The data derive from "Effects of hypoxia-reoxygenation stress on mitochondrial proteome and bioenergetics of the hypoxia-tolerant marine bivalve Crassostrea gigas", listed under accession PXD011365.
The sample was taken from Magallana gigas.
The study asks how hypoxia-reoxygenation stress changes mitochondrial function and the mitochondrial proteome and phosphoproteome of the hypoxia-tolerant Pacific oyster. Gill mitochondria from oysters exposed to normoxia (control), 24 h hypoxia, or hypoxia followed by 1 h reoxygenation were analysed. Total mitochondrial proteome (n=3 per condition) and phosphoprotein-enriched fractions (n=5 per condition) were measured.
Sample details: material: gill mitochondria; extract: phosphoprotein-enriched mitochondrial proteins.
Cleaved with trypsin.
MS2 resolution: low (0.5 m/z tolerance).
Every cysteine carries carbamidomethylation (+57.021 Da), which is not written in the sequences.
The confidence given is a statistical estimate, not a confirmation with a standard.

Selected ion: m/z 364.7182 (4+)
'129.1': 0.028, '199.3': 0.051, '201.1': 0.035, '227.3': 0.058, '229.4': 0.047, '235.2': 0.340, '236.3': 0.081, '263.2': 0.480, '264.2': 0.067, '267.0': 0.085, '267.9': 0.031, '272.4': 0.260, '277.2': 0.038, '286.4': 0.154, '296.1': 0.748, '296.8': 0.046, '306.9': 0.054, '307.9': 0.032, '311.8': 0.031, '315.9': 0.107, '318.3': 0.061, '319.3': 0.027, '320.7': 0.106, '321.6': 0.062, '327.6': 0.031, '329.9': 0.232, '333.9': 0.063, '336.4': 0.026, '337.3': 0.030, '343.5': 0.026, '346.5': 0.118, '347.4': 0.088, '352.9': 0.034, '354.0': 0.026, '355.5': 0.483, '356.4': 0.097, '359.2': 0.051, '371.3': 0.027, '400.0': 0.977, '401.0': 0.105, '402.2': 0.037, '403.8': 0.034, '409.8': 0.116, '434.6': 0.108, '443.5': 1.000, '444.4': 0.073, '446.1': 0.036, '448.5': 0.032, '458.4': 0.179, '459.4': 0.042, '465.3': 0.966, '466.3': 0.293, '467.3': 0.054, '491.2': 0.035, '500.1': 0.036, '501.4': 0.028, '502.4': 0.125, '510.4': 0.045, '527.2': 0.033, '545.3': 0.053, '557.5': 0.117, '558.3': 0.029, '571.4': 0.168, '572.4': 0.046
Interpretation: TKLDISGVKLPER [near certain]
Modified residues: none | Elemental formula: C64H114N18O20 | Monoisotopic mass: 1454.8457 Da | Mass error: -1.4 ppm | Share of listed intensity explained: 43% | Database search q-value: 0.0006 | Measured neutral mass: 1454.844 Da
Explained peaks:
267.0  y7^3
286.4  b5^2
296.1  y8^3
320.7  b6-18^2
329.9  b6^2
400.0  y7^2
409.8  y11^3
443.5  y8^2
458.4  b4
459.4  b4+i
557.5  y10^2
571.4  b5
572.4  b5+i